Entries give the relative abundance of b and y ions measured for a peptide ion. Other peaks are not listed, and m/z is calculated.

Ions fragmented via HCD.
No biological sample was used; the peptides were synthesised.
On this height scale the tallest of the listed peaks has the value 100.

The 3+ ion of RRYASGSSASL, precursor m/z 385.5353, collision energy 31
132.102 71 y1
219.134 38 y2
317.675 6 b5 2+
346.185 9 b6 2+
389.701 23 b7 2+
433.217 100 b8 2+
468.736 48 b9 2+
512.252 21 b10 2+

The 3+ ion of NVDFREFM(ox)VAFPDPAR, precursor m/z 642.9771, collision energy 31
175.119 18 y1
214.119 19 b2
278.148 17 y5 2+
343.209 100 y3
351.682 6 y6 2+
458.236 5 y4
528.234 14 b8 2+
555.289 62 y5
577.769 4 b9 2+
702.357 34 y6
773.394 25 y7
799.893 12 y13 2+
857.406 45 y14 2+
872.462 12 y8
906.941 4 y15 2+
908.426 9 b7
1055.462 13 b8
1225.567 6 b10
1372.635 6 b11

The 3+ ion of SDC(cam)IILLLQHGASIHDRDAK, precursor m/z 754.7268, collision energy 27
147.113 9 y1
203.066 5 b2
218.150 8 y2
363.097 35 b3
476.181 24 b4
589.265 14 b5
603.802 7 y11 2+
604.305 9 y5
667.832 9 y12 2+
702.349 11 b6
724.374 42 y13 2+
741.364 6 y6
780.916 34 y14 2+
815.433 6 b7
837.458 78 y15 2+
894.000 100 y16 2+
950.542 35 y17 2+
1023.015 9 b18 2+
1030.557 12 y18 2+
1069.538 5 y10

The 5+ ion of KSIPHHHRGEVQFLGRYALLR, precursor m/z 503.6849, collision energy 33
175.119 50 y1
282.169 2 b5 2+
288.203 15 y2
329.218 4 b3
393.876 2 b10 3+
401.287 11 y3
424.759 21 y7 2+
426.271 2 b4
469.585 2 b12 3+
472.324 6 y4
481.301 30 y8 2+
497.278 14 b8 2+
525.789 16 b9 2+
554.835 42 y9 2+
559.990 9 y14 3+
563.330 6 b5
575.310 3 b15 3+
590.310 7 b10 2+
605.676 91 y15 3+
618.864 17 y10 2+
635.388 9 y5
639.844 5 b11 2+
651.362 100 y16 3+
668.398 7 y11 2+
697.049 24 y17 3+
700.389 4 b6
729.400 91 y18 3+
761.430 6 y13 2+

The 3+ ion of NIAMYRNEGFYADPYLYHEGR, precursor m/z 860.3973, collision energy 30
175.119 6 y1
228.134 30 b2
232.140 11 y2
249.625 6 y4 2+
299.171 19 b3
331.156 3 y5 2+
361.183 12 y3
387.698 6 y6 2+
432.213 3 b7 2+
469.230 5 y7 2+
498.242 24 y4
517.756 56 y8 2+
575.270 8 y9 2+
610.788 3 y10 2+
661.305 48 y5
749.376 2 b6
774.389 38 y6
937.453 19 y7
992.462 5 b8
1034.505 100 y8
1049.483 15 b9
1141.010 3 y18 2+
1149.532 18 y9
1176.529 17 y19 2+
1196.552 22 b10
1220.569 10 y10
1359.615 2 b11
1383.633 3 y11
1430.652 2 b12
1545.679 19 b13

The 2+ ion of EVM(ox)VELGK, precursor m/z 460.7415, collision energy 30
147.113 25 y1
204.134 85 y2
229.118 20 b2
317.218 87 y3
346.686 30 y6 2+
376.154 22 b3
396.220 13 y7 2+
446.261 83 y4
545.329 100 y5
692.365 82 y6
791.433 3 y7

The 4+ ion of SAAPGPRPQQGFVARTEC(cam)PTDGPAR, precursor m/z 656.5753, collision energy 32
159.076 33 b2
175.119 3 y1
230.114 11 b3
327.166 1 b4
343.209 1 y3
357.182 3 y7 2+
400.230 28 y4
437.198 1 y8 2+
515.257 4 y5
524.270 1 b11 2+
526.256 1 y14 3+
616.305 2 y6
630.294 1 y11 2+
647.339 1 b13 2+
662.987 1 y18 3+
665.812 4 y12 2+
713.358 3 y7
715.020 1 y19 3+
715.346 9 y13 2+
742.024 2 b21 3+
747.371 17 y20 3+
761.031 4 b22 3+
766.378 31 y21 3+
788.880 4 y14 2+
793.382 8 b23 3+
798.729 100 y22 3+
817.391 9 y15 2+
822.408 13 y23 3+
846.087 1 y24 3+
862.453 1 b9
873.388 2 y8
881.420 2 y16 2+
955.968 1 b18 2+
993.976 1 y18 2+
1002.431 1 y9
1004.495 1 b19 2+
1103.479 1 y10
1120.553 1 y20 2+

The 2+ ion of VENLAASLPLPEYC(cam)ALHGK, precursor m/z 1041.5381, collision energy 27
341.193 3 y3
343.161 8 b3
456.245 6 b4
527.282 7 b5
598.320 6 b6
685.345 10 y6
685.352 10 b7
798.436 6 b8
992.004 3 y18 2+
1074.504 21 y9
1284.641 100 y11
1397.725 10 y12
1397.731 10 b13
1484.757 18 y13
1555.794 11 y14
1626.831 8 y15

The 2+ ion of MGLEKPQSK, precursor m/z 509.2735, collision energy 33
147.113 15 y1
189.069 50 b2
234.145 22 y2
294.179 1 y5 2+
302.153 26 b3
358.701 5 y6 2+
362.203 4 y3
415.243 35 y7 2+
431.196 15 b4
443.753 93 y8 2+
459.256 100 y4
559.291 4 b5
587.351 46 y5
656.344 1 b6
716.394 55 y6
784.402 7 b7
829.478 19 y7
871.434 5 b8
886.499 66 y8

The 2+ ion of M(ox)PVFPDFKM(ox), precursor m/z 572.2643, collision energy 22
166.053 32 y1
245.095 34 b2
294.148 9 y2
344.164 46 b3
400.686 2 y6 2+
441.217 48 y3
450.220 3 y7 2+
489.741 4 b8 2+
491.232 47 b4
498.747 14 y8 2+
556.244 7 y4
588.285 1 b5
653.296 100 y5
703.312 36 b6
800.365 66 y6
850.380 15 b7
899.433 23 y7
978.475 17 b8
996.486 14 y8

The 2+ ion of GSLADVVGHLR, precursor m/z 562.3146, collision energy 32
145.061 3 b2
175.119 13 y1
258.145 24 b3
288.203 9 y2
291.180 3 y5 2+
329.182 11 b4
340.714 4 y6 2+
398.227 9 y7 2+
425.262 12 y3
433.746 22 y8 2+
444.209 11 b5
482.283 76 y4
490.288 18 y9 2+
533.804 4 y10 2+
543.277 11 b6
581.352 90 y5
642.346 2 b7
680.420 48 y6
699.367 1 b8
795.447 100 y7
836.426 2 b9
866.484 80 y8
949.510 2 b10
979.568 7 y9